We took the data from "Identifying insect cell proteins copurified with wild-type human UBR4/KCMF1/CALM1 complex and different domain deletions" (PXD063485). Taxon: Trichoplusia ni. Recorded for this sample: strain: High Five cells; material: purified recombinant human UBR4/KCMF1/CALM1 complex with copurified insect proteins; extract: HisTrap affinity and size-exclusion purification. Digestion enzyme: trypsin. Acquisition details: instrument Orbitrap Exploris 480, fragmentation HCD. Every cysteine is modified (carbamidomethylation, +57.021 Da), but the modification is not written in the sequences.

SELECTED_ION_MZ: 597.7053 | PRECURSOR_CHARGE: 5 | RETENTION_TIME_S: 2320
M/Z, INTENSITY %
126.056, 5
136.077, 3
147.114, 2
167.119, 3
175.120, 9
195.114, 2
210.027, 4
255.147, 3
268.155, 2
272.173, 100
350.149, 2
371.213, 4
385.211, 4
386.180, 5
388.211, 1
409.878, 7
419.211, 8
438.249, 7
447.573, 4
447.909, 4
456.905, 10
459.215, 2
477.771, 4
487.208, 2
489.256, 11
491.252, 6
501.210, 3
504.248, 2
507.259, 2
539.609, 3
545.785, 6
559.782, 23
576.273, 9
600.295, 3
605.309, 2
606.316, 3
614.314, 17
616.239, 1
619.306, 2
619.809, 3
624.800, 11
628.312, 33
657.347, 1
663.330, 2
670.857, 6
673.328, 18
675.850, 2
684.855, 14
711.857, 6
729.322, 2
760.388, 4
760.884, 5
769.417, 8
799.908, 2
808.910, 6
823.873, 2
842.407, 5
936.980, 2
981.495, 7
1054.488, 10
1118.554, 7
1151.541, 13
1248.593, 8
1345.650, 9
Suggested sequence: [Gln->pyro-Glu]-QRVAPPHPDHHLPPPPDILDDNRDPR (high, 99%)
Molecular formula: C131H198N42O39
Theoretical neutral mass: 2983.4801 Da
Error: +3.3 ppm
Taxon: Trichoplusia ni
Annotated peaks: 167.119 -> int. PP-CO, 175.120 -> y1, 195.114 -> int. PP, 255.147 -> y2-NH3, 268.155 -> b5++, 272.173 -> y2, 350.149 -> int. HPD, 385.211 -> b7++, 386.180 -> int. DNR, 388.211 -> int. HHL, 419.211 -> b11+++, 438.249 -> b4, 456.905 -> b12+++, 487.208 -> int. HPDH, 489.256 -> b13+++, 491.252 -> b9++, 501.210 -> int. DDNR, 504.248 -> int. PPPPD, 507.259 -> y13+++, 539.609 -> y14+++, 559.782 -> b10++, 600.295 -> int. PDHHL, 619.306 -> b11-H2O++, 619.809 -> b11-H2O++ iso1, 628.312 -> b11++, 657.347 -> y5, 663.330 -> y11++, 675.850 -> b12-H2O++, 684.855 -> b12++, 711.857 -> y12++, 760.388 -> y13++, 760.884 -> y13++ iso1, 769.417 -> b7, 799.908 -> y14-H2O++, 808.910 -> y14++, 981.495 -> b9, 1118.554 -> b10